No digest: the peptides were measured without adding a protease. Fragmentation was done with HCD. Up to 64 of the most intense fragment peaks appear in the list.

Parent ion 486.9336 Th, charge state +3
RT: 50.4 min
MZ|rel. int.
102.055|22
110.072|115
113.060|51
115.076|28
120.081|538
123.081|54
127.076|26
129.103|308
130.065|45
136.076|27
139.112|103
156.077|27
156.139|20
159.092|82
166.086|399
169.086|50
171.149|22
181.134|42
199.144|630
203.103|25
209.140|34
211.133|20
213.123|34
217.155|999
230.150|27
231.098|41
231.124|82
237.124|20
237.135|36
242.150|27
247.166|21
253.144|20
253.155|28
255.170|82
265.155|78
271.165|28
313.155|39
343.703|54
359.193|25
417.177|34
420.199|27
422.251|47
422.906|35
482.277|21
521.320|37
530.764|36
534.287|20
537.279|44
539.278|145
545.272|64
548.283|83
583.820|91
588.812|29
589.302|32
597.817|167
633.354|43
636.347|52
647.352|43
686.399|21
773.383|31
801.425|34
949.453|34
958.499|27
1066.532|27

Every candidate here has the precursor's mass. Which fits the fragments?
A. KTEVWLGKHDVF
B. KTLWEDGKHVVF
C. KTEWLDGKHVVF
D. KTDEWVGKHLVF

Option C. Matched b and y ions stand at 6 for A, 11 for B, 13 for C and 5 for D.

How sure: 0.99
Matched peaks:
m/z 120.081: imm F
m/z 166.086: y1
m/z 597.817: b10^2+
m/z 539.278: b9-18^2+
m/z 110.072: imm H
m/z 548.283: b9^2+
m/z 159.092: imm W
m/z 265.155: y2
m/z 545.272: b4
m/z 343.703: y6^2+
m/z 422.251: int GKHV
m/z 647.352: b11^2+
m/z 801.425: y7
m/z 417.177: int TEW
m/z 213.123: b2-17
m/z 589.302: b10-17^2+
m/z 773.383: b6
m/z 588.812: b10-18^2+
m/z 230.150: b2
m/z 958.499: b8
m/z 359.193: b3
m/z 102.055: imm E
m/z 686.399: y6